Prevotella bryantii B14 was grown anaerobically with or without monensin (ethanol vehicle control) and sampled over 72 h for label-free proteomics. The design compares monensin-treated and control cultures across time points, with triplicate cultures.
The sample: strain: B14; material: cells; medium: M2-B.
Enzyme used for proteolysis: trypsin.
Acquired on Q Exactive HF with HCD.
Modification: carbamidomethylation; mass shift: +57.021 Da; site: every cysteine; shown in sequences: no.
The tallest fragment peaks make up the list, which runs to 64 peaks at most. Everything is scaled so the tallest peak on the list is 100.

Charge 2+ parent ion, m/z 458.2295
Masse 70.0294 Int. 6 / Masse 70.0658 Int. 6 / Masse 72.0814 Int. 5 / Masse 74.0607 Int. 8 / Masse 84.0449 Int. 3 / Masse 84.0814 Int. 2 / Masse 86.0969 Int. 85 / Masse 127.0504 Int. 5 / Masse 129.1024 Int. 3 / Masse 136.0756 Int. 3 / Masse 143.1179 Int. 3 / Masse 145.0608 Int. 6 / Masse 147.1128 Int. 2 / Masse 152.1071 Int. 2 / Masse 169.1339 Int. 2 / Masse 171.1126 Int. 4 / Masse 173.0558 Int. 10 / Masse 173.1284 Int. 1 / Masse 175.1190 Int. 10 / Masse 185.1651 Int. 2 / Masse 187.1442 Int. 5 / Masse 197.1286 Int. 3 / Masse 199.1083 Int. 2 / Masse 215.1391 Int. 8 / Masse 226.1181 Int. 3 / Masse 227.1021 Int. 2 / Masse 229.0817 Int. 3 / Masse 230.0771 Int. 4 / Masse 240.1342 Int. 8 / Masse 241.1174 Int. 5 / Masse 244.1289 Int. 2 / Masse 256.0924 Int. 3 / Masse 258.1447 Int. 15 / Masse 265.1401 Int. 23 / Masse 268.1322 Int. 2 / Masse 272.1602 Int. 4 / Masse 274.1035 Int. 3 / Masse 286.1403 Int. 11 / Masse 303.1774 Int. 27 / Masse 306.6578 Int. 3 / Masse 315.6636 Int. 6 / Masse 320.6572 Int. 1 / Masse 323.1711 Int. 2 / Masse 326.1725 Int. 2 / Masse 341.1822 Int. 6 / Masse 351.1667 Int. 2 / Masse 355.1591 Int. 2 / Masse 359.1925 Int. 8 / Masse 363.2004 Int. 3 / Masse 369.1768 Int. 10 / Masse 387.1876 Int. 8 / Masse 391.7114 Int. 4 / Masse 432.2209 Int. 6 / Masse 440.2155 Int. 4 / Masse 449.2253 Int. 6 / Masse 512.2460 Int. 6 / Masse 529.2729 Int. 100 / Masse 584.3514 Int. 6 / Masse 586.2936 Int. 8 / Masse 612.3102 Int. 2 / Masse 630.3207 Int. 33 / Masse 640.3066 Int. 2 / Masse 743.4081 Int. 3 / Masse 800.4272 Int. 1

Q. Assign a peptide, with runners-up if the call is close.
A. N(deam)GLTPEQR
Posterior probability: 99%

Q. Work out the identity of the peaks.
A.
m/z 70.07: imm P
m/z 74.06: imm T
m/z 84.04: imm E-H2O
m/z 86.10: imm L/I
m/z 143.12: internal GL-CO
m/z 145.06: a2
m/z 171.11: internal GL
m/z 173.06: b2
m/z 175.12: y1
m/z 187.14: internal LT-CO
m/z 197.13: internal LT-H2O
m/z 199.11: internal TP
m/z 215.14: internal LT
m/z 227.10: internal PE
m/z 258.14: a3
m/z 265.14: y4++
m/z 268.13: b3-H2O
m/z 272.16: internal GLT
m/z 286.14: b3
m/z 303.18: y2
m/z 306.66: y5-H2O++
m/z 315.66: y5++
m/z 355.16: internal PEQ
m/z 359.19: a4
m/z 363.20: y6-H2O++
m/z 369.18: b4-H2O
m/z 387.19: b4
m/z 391.71: y7-H2O++
m/z 432.22: y3
m/z 449.23: parent-H2O++
m/z 512.25: y4-NH3
m/z 529.27: y4
m/z 612.31: y5-H2O
m/z 630.32: y5
m/z 743.41: y6
m/z 800.43: y7

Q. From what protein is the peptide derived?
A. Endopeptidase PepO (pepO, D8DYM9), residues 594 to 601.

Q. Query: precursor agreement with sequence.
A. Error in ppm: -1.4 (calculated m/z 458.2302).

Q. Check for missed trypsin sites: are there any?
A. Missed sites: 0.

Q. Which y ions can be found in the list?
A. y1, y2, y3, y4, y5, y6 and y7.